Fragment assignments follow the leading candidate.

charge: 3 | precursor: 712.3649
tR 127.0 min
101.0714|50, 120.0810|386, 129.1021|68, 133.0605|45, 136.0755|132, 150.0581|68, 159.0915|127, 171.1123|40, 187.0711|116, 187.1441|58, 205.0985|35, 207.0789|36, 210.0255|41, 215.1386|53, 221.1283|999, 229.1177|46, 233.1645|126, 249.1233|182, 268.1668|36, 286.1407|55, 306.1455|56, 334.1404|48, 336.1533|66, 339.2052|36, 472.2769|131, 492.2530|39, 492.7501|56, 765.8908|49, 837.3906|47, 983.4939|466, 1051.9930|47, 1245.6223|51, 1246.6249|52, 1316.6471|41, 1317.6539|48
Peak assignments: y4 at 472.28, y8 at 983.49, y8++ at 492.25, y10 at 1245.62, y11 at 1316.65, y13++ at 765.89, b2 at 249.12, b3 at 306.15, y1-H2O at 129.10, a2 at 221.13, int. VA at 171.11, int. GE at 187.07, int. LT-CO at 187.14, int. FG at 205.10, int. LT at 215.14, int. EV at 229.12, int. GEV at 286.14, int. FGE at 334.14, int. TAY at 336.15, F immonium at 120.08, Y immonium at 136.08, y10 M+1 at 1246.62, y11 M+1 at 1317.65
Hits:
* TFGEVALTAYVPHNYPLDK (0.90)
Monoisotopic mass: 2134.0735 Da | Precursor mass error: -0.3 ppm | Intensity explained: 82% | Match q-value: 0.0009 | Stretches of unproven order: T1-F2, E4-A6, L7-T8, Y10-V11, P12-Y15, P16-K19

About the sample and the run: Proteins were subjected to digestion with trypsin. Spectra were acquired by HCD fragmentation; the instrument was Q Exactive HF.